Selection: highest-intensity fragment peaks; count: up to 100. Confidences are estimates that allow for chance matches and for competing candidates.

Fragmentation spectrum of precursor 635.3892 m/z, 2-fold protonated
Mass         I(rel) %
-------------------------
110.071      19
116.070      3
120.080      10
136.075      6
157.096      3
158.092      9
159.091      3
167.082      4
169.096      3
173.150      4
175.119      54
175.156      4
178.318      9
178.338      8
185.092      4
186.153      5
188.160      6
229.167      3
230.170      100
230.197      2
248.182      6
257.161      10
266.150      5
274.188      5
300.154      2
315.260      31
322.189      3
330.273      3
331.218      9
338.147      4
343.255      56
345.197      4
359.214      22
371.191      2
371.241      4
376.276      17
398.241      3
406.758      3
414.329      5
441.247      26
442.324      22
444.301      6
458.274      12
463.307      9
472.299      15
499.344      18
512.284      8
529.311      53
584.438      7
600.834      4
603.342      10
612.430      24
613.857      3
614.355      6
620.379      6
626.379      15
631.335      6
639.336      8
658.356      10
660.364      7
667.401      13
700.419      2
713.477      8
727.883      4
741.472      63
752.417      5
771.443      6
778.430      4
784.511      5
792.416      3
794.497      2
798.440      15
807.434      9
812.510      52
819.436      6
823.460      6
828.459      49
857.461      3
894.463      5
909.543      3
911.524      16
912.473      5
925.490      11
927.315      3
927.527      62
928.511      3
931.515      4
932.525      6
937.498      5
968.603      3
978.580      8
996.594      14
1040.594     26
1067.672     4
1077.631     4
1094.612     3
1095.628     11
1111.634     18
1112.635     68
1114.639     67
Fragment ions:
| m/z | ion |
|---|---|
| 175.119 | y1 +R |
| 274.188 | y2 +V |
| 458.274 | y4 +PS |
| 529.311 | y5 +A |
| 658.356 | y6 +E |
| 771.443 | y7 +L |
| 828.459 | y8 +G |
| 927.527 | y9 +V |
| 343.255 | b1 +[TMT6plex]-L |
| 442.324 | b2 +V |
| 499.344 | b3 +G |
| 612.430 | b4 +L |
| 741.472 | b5 +E |
| 812.510 | b6 +A |
| 996.594 | b8 +PS |
| 158.092 | y1-NH3 |
| 257.161 | y2-NH3 |
| 441.247 | y4-NH3 |
| 512.284 | y5-NH3 |
| 794.497 | b6-H2O |
| 978.580 | b8-H2O |
| 315.260 | a1 |
| 414.329 | a2 |
| 584.438 | a4 |
| 713.477 | a5 |
| 784.511 | a6 |
| 968.603 | a8 |
| 157.096 | int VG |
| 167.082 | int PS-H2O |
| 169.096 | int AP |
| 185.092 | int PS |
| 300.154 | int GLE |
| 371.191 | int GLEA |
| 230.170 | tag ion |
Putative IDs:
* [TMT6plex]-LVGLEAPSVR: 0.99
Mods: a TMT 6/10/11-plex tag on the N-terminus | Molecular formula: C54[13C]4H101N14[15N]O16 | Precursor mass error: -1.3 ppm | Share of listed intensity explained: 56% | Backbone bonds with an ion: 8 of 9 | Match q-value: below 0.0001 | Protein match: Retinol dehydrogenase 13 (RDH13, Q8NBN7) | Residues: 316-325 | Protein's organism: Homo sapiens | Neutral mass: 1268.764 Da | Stretches of unproven order: P7-S8

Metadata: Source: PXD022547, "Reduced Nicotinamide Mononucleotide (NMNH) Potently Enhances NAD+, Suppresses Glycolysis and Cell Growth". Sampled organism(s): Homo sapiens. Experimental condition: material: cultured cells. For digestion, trypsin was used. Measured on Orbitrap Fusion Lumos (HCD).